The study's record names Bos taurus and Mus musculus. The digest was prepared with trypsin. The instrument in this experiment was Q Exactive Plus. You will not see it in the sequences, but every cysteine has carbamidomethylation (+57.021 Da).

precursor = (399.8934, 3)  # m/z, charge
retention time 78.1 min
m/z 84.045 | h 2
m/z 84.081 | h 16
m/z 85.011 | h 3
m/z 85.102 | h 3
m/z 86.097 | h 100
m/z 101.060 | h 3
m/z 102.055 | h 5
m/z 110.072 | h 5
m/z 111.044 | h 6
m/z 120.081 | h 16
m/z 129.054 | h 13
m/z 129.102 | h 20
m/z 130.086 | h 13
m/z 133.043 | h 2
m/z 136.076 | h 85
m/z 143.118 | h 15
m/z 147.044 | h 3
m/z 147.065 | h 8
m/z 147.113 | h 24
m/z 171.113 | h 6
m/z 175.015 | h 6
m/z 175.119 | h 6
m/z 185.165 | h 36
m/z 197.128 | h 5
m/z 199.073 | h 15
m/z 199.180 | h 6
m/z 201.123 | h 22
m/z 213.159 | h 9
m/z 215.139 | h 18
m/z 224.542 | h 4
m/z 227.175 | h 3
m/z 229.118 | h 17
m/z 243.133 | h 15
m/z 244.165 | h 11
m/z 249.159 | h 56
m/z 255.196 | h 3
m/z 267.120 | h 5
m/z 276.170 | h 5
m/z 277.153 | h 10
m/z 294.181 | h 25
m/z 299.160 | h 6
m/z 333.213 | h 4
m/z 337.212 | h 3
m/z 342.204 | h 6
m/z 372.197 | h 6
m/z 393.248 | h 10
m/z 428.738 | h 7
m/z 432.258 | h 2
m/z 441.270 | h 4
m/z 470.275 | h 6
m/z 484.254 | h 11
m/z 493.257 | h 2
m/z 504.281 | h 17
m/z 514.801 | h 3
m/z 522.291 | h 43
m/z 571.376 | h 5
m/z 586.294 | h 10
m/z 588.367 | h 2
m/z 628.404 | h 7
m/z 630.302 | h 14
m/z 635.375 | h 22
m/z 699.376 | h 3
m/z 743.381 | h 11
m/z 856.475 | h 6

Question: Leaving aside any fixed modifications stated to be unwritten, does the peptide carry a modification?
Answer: None to report.

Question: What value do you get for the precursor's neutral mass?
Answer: Multiplying (m/z − 1.00728) by 3 gives a neutral mass of 1196.658 Da.

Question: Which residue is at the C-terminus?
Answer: Lysine, written K.

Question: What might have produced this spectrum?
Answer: LVELLCHSVK
Conf.: almost certain, 99%

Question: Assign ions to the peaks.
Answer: 84.045 -> imm(E-H2O) | 84.081 -> imm(K-NH3) | 86.097 -> imm(L/I) | 102.055 -> imm(E) | 110.072 -> imm(H) | 129.102 -> y1-H2O | 130.086 -> y1-NH3 | 133.043 -> imm(C(cam)) | 147.113 -> y1 | 185.165 -> a2 | 213.159 -> b2 | 333.213 -> y3 | 342.204 -> b3 | 372.197 -> y6 2+ | 428.738 -> y7 2+ | 470.275 -> y4 | 484.254 -> y8-H2O 2+ | 493.257 -> y8 2+ | 630.302 -> y5 | 743.381 -> y6 | 856.475 -> y7